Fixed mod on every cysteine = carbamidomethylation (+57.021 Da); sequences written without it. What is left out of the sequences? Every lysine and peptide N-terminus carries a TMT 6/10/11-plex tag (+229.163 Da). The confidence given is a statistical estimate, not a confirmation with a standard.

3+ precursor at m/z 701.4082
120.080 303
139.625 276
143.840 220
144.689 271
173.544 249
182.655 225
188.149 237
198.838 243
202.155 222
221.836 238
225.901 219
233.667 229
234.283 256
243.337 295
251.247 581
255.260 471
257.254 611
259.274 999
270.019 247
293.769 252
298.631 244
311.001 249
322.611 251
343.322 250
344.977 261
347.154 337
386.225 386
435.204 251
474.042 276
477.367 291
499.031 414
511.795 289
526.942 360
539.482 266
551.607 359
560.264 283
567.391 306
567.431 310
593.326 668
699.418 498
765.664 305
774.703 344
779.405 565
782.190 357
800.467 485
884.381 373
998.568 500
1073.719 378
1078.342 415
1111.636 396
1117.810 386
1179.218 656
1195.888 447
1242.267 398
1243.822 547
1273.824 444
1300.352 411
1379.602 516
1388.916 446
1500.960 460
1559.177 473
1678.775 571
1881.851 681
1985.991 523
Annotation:
y3: 593.33
b4: 699.42
y4: 779.41
b5: 800.47
b7: 998.57
b8: 1111.64
Putative peptide: NIIETPTLVIWGCK (confidence 75%); another sequence or form (confidence 25%)
Measured neutral mass: 2101.203 Da

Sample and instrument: The sample was taken from Mytilus galloprovincialis. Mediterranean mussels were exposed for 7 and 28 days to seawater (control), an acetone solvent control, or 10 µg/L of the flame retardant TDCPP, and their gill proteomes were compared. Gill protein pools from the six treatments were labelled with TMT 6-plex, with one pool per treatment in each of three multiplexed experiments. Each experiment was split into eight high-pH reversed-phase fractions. Sample details: run type: fraction series; material: gills; mixed conditions: control, solvent control (acetone) and TDCPP 10 µg/L at 7 and 28 days; extract: high pH reversed-phase peptide fraction; fraction: fraction 7. enzyme=trypsin. Note that the instrument was LTQ Orbitrap Elite.